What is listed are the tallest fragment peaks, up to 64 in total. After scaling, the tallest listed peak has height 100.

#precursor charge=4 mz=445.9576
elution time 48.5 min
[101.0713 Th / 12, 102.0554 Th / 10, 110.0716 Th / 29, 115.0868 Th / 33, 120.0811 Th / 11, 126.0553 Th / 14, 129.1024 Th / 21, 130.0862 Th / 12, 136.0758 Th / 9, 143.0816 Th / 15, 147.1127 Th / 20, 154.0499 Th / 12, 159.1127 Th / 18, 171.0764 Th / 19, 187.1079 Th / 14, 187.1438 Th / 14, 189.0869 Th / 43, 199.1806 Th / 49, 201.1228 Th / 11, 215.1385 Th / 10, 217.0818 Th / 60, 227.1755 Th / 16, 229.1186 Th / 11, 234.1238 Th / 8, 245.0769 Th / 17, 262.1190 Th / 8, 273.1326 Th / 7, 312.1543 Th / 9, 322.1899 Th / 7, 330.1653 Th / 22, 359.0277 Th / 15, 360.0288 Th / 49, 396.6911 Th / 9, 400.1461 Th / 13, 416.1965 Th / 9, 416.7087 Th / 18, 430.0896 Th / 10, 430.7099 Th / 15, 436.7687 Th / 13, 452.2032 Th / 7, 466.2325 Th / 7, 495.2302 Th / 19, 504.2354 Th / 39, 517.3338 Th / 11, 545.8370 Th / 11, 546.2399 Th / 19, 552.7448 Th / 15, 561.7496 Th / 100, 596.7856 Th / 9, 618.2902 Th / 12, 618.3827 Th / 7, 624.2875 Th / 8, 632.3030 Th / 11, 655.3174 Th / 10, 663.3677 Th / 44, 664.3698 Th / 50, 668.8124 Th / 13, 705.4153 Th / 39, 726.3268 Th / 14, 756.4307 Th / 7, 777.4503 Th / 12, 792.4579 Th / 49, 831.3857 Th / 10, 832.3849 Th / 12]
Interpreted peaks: 400.15 = y3 +HED, 655.32 = y5 +RV, 396.69 = y6++ +H, 504.24 = y8++ +SQ, 561.75 = y9++ +D, 618.29 = y10++ +I, 668.81 = y11++ +T, 726.33 = y12++ +D, 217.08 = b2 +SE, 330.17 = b3 +L, 546.24 = b5 +DT, 245.08 = y2-H2O, 452.20 = y7-NH3++, 495.23 = y8-H2O++, 552.74 = y9-H2O++, 312.15 = b3-H2O, 189.09 = a2, 101.07 = imm. Q, 102.06 = imm. E, 110.07 = imm. H
Possible sequences:
#1 SELDTIDSQHRVHED 99%
Modifications: none; Chemical formula: C72H113N23O30; Calculated mass: 1779.8024 Da; Precursor mass error: -0.6 ppm; Intensity explained: 38%; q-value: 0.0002; Species: Homo sapiens; Observed mass: 1779.801 Da; Stretches of unproven order: S1-E2, S8-Q9, R11-V12, H13-D15

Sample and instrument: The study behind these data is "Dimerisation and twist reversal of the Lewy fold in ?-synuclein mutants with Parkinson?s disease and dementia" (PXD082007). The sample analysed here came from Homo sapiens. Sample details: material: brain; extract: sarkosyl-insoluble fraction; method: label-free LC-MS/MS, Q Exactive Plus. The protein sample was treated with trypsin for digestion. The fragmentation method was HCD.